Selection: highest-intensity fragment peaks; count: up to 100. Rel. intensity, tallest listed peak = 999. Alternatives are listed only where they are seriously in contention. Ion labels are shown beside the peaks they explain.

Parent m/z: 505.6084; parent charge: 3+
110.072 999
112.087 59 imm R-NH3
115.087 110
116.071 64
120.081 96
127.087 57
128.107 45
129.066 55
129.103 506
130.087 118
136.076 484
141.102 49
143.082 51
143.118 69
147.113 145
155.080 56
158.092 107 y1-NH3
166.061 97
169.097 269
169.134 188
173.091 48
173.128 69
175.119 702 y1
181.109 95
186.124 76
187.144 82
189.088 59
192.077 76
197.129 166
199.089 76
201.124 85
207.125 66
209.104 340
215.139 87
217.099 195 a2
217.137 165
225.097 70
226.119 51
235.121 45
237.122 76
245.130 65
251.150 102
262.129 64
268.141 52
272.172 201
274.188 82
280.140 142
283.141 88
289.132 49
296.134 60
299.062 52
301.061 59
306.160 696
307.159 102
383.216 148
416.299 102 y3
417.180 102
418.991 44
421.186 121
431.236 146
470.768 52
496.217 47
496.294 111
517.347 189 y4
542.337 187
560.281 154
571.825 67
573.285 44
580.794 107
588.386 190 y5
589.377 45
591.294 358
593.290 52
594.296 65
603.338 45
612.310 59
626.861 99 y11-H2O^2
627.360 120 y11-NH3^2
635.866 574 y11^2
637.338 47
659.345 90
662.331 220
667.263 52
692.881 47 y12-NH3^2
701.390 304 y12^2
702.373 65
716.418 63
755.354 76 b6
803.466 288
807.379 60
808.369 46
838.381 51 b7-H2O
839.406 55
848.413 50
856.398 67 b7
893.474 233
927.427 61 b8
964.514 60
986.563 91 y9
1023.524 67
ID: (ac)-AMQRPETAATLKR, 0.80
Observed mass: 1513.803 Da

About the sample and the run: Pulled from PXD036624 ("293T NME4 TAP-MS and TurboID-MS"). The biological source of the sample is Homo sapiens. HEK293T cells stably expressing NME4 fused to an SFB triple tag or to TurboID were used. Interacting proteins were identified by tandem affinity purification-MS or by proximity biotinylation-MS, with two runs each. Experimental condition: strain: HEK293T; material: cells; treatment: bait: NME4. Digest: trypsin. For these measurements the instrument was Q Exactive HF and fragmentation was done by HCD.